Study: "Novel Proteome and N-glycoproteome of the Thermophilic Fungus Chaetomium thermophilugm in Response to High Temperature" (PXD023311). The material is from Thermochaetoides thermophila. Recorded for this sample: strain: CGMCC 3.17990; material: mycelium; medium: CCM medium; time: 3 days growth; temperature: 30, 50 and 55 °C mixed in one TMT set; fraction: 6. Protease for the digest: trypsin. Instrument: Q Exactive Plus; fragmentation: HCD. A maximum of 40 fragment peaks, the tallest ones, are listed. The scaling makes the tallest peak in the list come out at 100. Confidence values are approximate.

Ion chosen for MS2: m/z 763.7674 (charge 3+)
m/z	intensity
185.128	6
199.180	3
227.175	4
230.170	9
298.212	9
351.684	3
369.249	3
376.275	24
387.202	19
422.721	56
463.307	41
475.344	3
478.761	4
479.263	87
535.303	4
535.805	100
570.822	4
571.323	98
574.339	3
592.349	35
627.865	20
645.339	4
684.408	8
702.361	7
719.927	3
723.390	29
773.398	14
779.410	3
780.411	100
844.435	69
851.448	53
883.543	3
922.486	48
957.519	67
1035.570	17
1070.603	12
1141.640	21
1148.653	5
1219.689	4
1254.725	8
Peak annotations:
- y1 +K[TMT6plex], 376.275
- y2 +S, 463.307
- y3 +E, 592.349
- y4 +M, 723.390
- y5 +G, 780.411
- y6 +A, 851.448
- y7 +A, 922.486
- y8 +I, 1035.570
- y9 +L, 1148.653
- y10 +A, 1219.689
- b5, 645.339
- b6 +G, 702.361
- b7 +A, 773.398
- b8 +A, 844.435
- b9 +L, 957.519
- b10 +I, 1070.603
- b11 +A, 1141.640
- b12 +L, 1254.725
- y3-H2O, 574.339
- AL internal, 185.128
- LI-CO internal, 199.180
- LI internal, 227.175
- ALI internal, 298.212
- AALI internal, 369.249
- tag ion, 230.170
Candidate sequences:
  [TMT6plex]-DGSGVGAALIALIAAGMESK[TMT6plex]	confident
Bonds covered: 15 of 19
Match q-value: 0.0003
From protein: Phosphotransferase (CTHT_0014980, G0S1V6)
Taxon: Chaetomium thermophilum
Residues the ladder does not order: D1-V5